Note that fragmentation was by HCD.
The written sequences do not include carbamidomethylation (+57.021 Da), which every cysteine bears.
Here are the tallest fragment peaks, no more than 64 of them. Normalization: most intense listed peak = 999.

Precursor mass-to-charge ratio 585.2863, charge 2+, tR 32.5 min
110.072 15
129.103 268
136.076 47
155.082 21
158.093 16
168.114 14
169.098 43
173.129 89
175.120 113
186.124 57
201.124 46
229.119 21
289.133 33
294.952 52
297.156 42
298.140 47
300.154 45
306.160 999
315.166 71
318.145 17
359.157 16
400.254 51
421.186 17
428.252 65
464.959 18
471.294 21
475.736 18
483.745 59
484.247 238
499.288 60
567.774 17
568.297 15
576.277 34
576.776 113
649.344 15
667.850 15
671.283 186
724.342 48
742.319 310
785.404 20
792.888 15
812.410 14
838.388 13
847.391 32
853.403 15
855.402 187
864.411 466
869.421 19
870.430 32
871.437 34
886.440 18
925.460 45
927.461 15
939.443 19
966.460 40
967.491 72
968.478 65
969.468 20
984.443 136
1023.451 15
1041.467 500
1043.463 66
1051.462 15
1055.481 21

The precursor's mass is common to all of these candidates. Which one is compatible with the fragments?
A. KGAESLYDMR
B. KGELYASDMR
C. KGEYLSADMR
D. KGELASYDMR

The answer is D, KGELASYDMR. Matched b and y ion counts: 7 for A, 11 for B, 9 for C and 13 for D.

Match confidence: firm
Peak assignments: 136.076 Imm-Y | 158.093 y1-NH3 | 168.114 b2-H2O | 169.098 b2-NH3 | 175.120 y1 | 186.124 b2 | 289.133 y2-NH3 | 297.156 b3-H2O | 298.140 b3-NH3 | 300.154 GEL internal | 306.160 y2 | 315.166 b3 | 400.254 a4 | 421.186 y3 | 428.252 b4 | 471.294 a5 | 499.288 b5 | 576.277 p-H2O^2 | 576.776 p-NH3^2 | 671.283 y5 | 742.319 y6 | 847.391 b8-NH3 | 855.402 y7 | 864.411 b8 | 984.443 y8 | 1023.451 y9-H2O | 1041.467 y9